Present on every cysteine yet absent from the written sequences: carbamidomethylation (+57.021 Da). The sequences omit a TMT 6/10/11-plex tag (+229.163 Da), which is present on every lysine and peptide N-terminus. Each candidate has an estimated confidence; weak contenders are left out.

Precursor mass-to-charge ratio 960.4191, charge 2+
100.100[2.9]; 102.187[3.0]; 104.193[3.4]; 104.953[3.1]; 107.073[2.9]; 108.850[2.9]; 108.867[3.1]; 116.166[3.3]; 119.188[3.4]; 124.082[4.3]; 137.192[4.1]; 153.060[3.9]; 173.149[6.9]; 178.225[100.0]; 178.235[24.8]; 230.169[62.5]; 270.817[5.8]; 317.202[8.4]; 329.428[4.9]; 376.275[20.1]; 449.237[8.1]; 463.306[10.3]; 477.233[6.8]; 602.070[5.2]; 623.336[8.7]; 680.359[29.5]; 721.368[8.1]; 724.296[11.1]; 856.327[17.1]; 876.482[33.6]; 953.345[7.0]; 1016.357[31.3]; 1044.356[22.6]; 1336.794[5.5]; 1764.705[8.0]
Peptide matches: {"SCCSCCPVGCSK": "secure"}
Modified residues: only the fixed ones
Chemical formula: C68[13C]8H128N20[15N]2O25S5
Theoretical neutral mass: 1918.8234 Da
Matched intensity: 52%
Bond coverage: 8 of 11
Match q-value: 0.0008
Neutral mass: 1918.824 Da
Residues whose order the peaks leave open: C3-S4, P7-V8
Peak assignments: 230.169 -> whole tag; 876.482 -> y(6); 1016.357 -> a(6); 680.359 -> y(4); 1044.356 -> b(6); 376.275 -> y(1); 724.296 -> b(4); 463.306 -> y(2); 623.336 -> y(3); 317.202 -> b(1); 449.237 -> a(2); 477.233 -> b(2)

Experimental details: The sample was prepared from Rattus norvegicus. Protein cleavage by trypsin. For these measurements the instrument was Q Exactive and fragmentation was done by HCD.